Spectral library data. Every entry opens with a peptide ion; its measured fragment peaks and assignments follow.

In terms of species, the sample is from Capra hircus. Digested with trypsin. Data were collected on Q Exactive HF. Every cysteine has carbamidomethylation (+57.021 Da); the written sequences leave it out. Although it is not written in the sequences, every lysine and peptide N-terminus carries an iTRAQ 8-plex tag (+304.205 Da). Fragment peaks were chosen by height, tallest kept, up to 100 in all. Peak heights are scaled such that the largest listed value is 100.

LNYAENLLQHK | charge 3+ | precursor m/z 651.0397
mz 101.07 I 15 ann imm(Q)
mz 102.05 I 14 ann imm(E)
mz 110.07 I 53 ann imm(H)
mz 136.08 I 40 ann imm(Y)
mz 139.09 I 19
mz 141.09 I 18
mz 141.10 I 16
mz 142.69 I 8
mz 145.10 I 21
mz 147.11 I 44
mz 159.10 I 22
mz 163.11 I 16
mz 165.12 I 12
mz 172.10 I 8
mz 175.12 I 10
mz 183.11 I 8
mz 200.14 I 9
mz 201.09 I 11 ann AE internal
mz 201.18 I 47
mz 203.18 I 46
mz 205.19 I 19
mz 216.10 I 11
mz 219.19 I 38
mz 221.10 I 9
mz 221.19 I 33
mz 223.20 I 15
mz 227.42 I 16
mz 239.05 I 18
mz 249.10 I 11
mz 294.69 I 26 ann y2++
mz 305.21 I 34 ann tag ion
mz 310.09 I 21
mz 316.08 I 11
mz 348.21 I 8
mz 350.21 I 18 ann y3-NH3++
mz 352.70 I 8
mz 418.29 I 30 ann b1
mz 451.31 I 100 ann y1
mz 532.33 I 46 ann b2
mz 588.37 I 28 ann y2
mz 632.05 I 8
mz 632.87 I 31
mz 646.40 I 12
mz 695.40 I 26 ann b3
mz 766.44 I 17 ann b4
mz 895.48 I 21 ann b5
mz 1009.52 I 36 ann b6
Match probability: 0.99

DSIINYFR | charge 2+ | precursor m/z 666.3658
mz 102.06 I 13
mz 110.07 I 13
mz 112.09 I 17 ann imm(R-NH3)
mz 127.09 I 8
mz 128.07 I 8
mz 129.10 I 8
mz 130.09 I 13
mz 136.08 I 75 ann imm(Y)
mz 139.09 I 15
mz 141.09 I 11
mz 141.10 I 24
mz 142.09 I 23
mz 143.10 I 10
mz 145.10 I 28
mz 147.11 I 43
mz 149.12 I 22
mz 155.08 I 19
mz 155.12 I 20
mz 157.10 I 9
mz 158.09 I 19 ann y1-NH3
mz 159.09 I 13
mz 159.11 I 13
mz 163.11 I 23
mz 165.12 I 10
mz 171.12 I 9
mz 175.12 I 77 ann y1
mz 190.10 I 10
mz 191.11 I 8
mz 199.18 I 8
mz 201.12 I 16
mz 201.18 I 64
mz 203.18 I 58
mz 203.54 I 8
mz 204.23 I 8
mz 205.19 I 27
mz 218.15 I 35
mz 219.19 I 31
mz 221.19 I 25
mz 223.20 I 15
mz 227.18 I 8
mz 227.42 I 48
mz 228.14 I 10
mz 230.15 I 24
mz 250.12 I 9
mz 256.13 I 12
mz 257.13 I 7
mz 283.14 I 10
mz 284.12 I 56
mz 289.19 I 14
mz 296.13 I 8
mz 298.14 I 13
mz 304.22 I 15
mz 305.16 I 21 ann y2-NH3
mz 305.21 I 25 ann tag ion
mz 316.15 I 18
mz 344.23 I 8
mz 370.22 I 10
mz 390.30 I 14
mz 397.21 I 19
mz 406.25 I 9
mz 418.29 I 91
mz 420.24 I 60 ann b1
mz 451.32 I 20
mz 468.23 I 15 ann y3-NH3
mz 485.25 I 9 ann y3
mz 507.27 I 41 ann b2
mz 531.38 I 56
mz 582.27 I 16 ann y4-NH3
mz 592.36 I 14 ann a3
mz 599.30 I 19 ann y4
mz 602.34 I 11 ann b3-H2O
mz 619.37 I 8
mz 620.35 I 41 ann b3
mz 626.35 I 15
mz 627.36 I 30
mz 644.46 I 35
mz 645.47 I 60
mz 685.39 I 10
mz 686.40 I 31
mz 712.37 I 18 ann y5
mz 733.44 I 25 ann b4
mz 800.51 I 7
mz 812.40 I 10
mz 825.47 I 13 ann y6
mz 847.47 I 35 ann b5
mz 912.49 I 100 ann y7
mz 928.58 I 9
mz 929.59 I 22
mz 930.58 I 10
mz 947.56 I 8
mz 992.49 I 12
mz 1010.52 I 12
mz 1027.52 I 88
mz 1113.54 I 11
mz 1171.64 I 12
mz 1183.62 I 10
mz 1185.61 I 30
mz 1189.62 I 29
mz 1191.65 I 18
mz 1327.38 I 7
Match probability: 0.99

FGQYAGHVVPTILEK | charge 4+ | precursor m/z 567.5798
mz 101.07 I 2 ann imm(Q)
mz 102.05 I 9 ann imm(E)
mz 104.05 I 3
mz 110.07 I 69 ann imm(H)
mz 129.10 I 4
mz 130.09 I 4
mz 136.08 I 9 ann imm(Y)
mz 139.09 I 4
mz 141.09 I 6
mz 141.10 I 5
mz 143.11 I 6
mz 145.10 I 9
mz 147.11 I 14
mz 149.12 I 3
mz 153.11 I 11
mz 155.08 I 5
mz 158.09 I 2
mz 159.10 I 2
mz 163.11 I 3
mz 167.09 I 10 ann GH-CO internal
mz 171.11 I 3 ann PT-CO internal
mz 171.13 I 2
mz 171.15 I 2 ann VV-CO internal
mz 175.12 I 8
mz 181.10 I 10 ann PT-H2O internal
mz 195.09 I 2 ann GH internal
mz 197.13 I 3
mz 199.11 I 5 ann PT internal
mz 199.14 I 2 ann VV internal
mz 199.18 I 2
mz 201.18 I 21
mz 203.18 I 17
mz 205.19 I 4
mz 209.14 I 2 ann HV-CO internal
mz 215.14 I 7 ann TI internal
mz 219.19 I 17
mz 221.20 I 12
mz 223.20 I 4
mz 227.42 I 9
mz 237.14 I 2 ann HV internal
mz 243.14 I 4 ann LE internal
mz 258.14 I 6
mz 263.67 I 2
mz 266.19 I 2
mz 280.16 I 3
mz 284.20 I 3
mz 294.19 I 2
mz 302.15 I 3
mz 305.21 I 11 ann tag ion
mz 315.15 I 2
mz 323.22 I 5
mz 344.17 I 2
mz 376.25 I 2
mz 390.30 I 4
mz 400.71 I 2
mz 418.29 I 23
mz 423.24 I 5
mz 436.23 I 3
mz 451.31 I 39 ann y1
mz 452.28 I 5 ann b1
mz 458.21 I 2
mz 504.81 I 2
mz 509.30 I 3 ann b2
mz 510.28 I 2
mz 519.18 I 3
mz 519.28 I 60
mz 524.76 I 2 ann b7-NH3++
mz 531.38 I 6
mz 532.77 I 3
mz 533.27 I 100 ann b7++
mz 536.84 I 4
mz 545.85 I 13
mz 562.35 I 12 ann y2-H2O
mz 580.36 I 25 ann y2
mz 582.81 I 46 ann b8++
mz 618.34 I 3
mz 632.34 I 25 ann b9++
mz 637.36 I 14 ann b3
mz 652.31 I 5
mz 653.79 I 2
mz 693.44 I 9 ann y3
mz 713.36 I 2
mz 722.38 I 7 ann b11-H2O++
mz 731.39 I 3 ann b11++
mz 768.48 I 4
mz 772.43 I 2 ann a4
mz 800.43 I 10 ann b4
mz 803.51 I 2
mz 871.46 I 13 ann b5
mz 927.48 I 3
mz 928.48 I 50 ann b6
mz 1002.37 I 2
mz 1037.55 I 3 ann a7
mz 1038.55 I 3 ann a7 isotope
mz 1065.54 I 11 ann b7
mz 1164.60 I 6 ann b8
mz 1263.69 I 4 ann b9
mz 1337.50 I 2
mz 1347.53 I 2
mz 1434.57 I 3
Match probability: 0.99

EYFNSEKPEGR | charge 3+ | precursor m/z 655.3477
mz 101.07 I 9
mz 102.06 I 20 ann imm(E)
mz 108.18 I 8
mz 108.34 I 7
mz 110.07 I 32
mz 112.09 I 16 ann imm(R-NH3)
mz 128.06 I 10
mz 136.08 I 43 ann imm(Y)
mz 139.09 I 21
mz 141.09 I 27
mz 143.11 I 10
mz 145.10 I 26
mz 147.08 I 9
mz 147.11 I 46
mz 149.12 I 17
mz 157.10 I 25
mz 158.09 I 17 ann y1-NH3
mz 159.10 I 57
mz 160.09 I 10
mz 163.11 I 38
mz 163.59 I 8
mz 163.93 I 9
mz 165.12 I 20
mz 175.12 I 36 ann y1
mz 183.08 I 9
mz 185.08 I 9
mz 199.11 I 9
mz 201.18 I 94
mz 203.18 I 84
mz 205.19 I 47
mz 219.19 I 44
mz 221.19 I 35
mz 223.20 I 16
mz 227.10 I 21
mz 227.42 I 10
mz 232.14 I 70 ann y2
mz 301.15 I 7
mz 304.23 I 7
mz 305.21 I 28
mz 323.22 I 18
mz 398.21 I 10
mz 406.26 I 13 ann a1
mz 434.25 I 100 ann b1
mz 441.21 I 26 ann y4-NH3
mz 445.77 I 15 ann y5++
mz 451.31 I 14
mz 458.23 I 69 ann y4
mz 548.28 I 9
mz 561.32 I 9
mz 569.33 I 12 ann a2
mz 574.84 I 9
mz 586.34 I 9
mz 597.31 I 31 ann b2
mz 610.84 I 9 ann y8++
mz 675.86 I 8 ann y9-NH3++
mz 684.36 I 8 ann y9++
mz 716.39 I 11 ann a3
mz 744.39 I 16 ann b3
mz 821.91 I 11
mz 830.93 I 16
mz 858.42 I 10 ann b4
mz 890.54 I 15 ann y5
mz 900.44 I 11
mz 902.45 I 12
mz 1222.65 I 10
mz 1355.64 I 10
mz 1659.82 I 10
mz 1660.85 I 13
Match probability: 0.99